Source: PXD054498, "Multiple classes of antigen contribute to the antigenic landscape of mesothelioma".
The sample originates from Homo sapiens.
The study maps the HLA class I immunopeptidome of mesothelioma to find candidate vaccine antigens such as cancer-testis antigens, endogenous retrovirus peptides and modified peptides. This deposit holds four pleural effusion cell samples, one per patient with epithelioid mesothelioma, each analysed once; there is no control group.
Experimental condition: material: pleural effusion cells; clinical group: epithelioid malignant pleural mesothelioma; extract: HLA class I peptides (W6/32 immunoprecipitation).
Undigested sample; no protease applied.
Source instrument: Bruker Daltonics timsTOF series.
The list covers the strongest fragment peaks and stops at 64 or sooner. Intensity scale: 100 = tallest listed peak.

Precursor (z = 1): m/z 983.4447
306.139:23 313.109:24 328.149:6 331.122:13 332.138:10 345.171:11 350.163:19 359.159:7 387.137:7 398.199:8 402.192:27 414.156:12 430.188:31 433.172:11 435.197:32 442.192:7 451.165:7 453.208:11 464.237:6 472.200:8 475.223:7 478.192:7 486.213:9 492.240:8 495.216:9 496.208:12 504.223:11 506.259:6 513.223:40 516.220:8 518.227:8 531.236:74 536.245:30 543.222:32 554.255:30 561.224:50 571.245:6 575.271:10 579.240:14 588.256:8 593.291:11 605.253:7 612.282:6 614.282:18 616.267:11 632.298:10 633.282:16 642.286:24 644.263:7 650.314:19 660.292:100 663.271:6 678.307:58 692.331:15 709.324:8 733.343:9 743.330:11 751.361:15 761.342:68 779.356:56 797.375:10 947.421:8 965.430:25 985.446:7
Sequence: DASGVTFTW
Match probability: 0.99
Calculated mass: 982.4396 Da
Precursor mass error: -2.2 ppm
Share of listed intensity explained: 62%
Bond coverage: 6 of 8
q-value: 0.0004
Measured neutral mass: 982.437 Da
Stretches of unproven order: D1-A2, S3-G4
Peaks accounted for: {"y2": 306.14, "y3": 453.21, "y4": 554.26, "y7": 797.38, "b4": 331.12, "b5": 430.19, "b6": 531.24, "b7": 678.31, "b8": 779.36, "y3-H2O": 435.20, "y4-H2O": 536.25, "y6-H2O": 692.33, "b4-H2O": 313.11, "b6-H2O": 513.22, "b7-H2O": 660.29, "b8-H2O": 761.34, "a5": 402.19, "a7": 650.31, "a8": 751.36, "parent-H2O": 965.43, "int. SGVT": 345.17, "int. TFT": 350.16}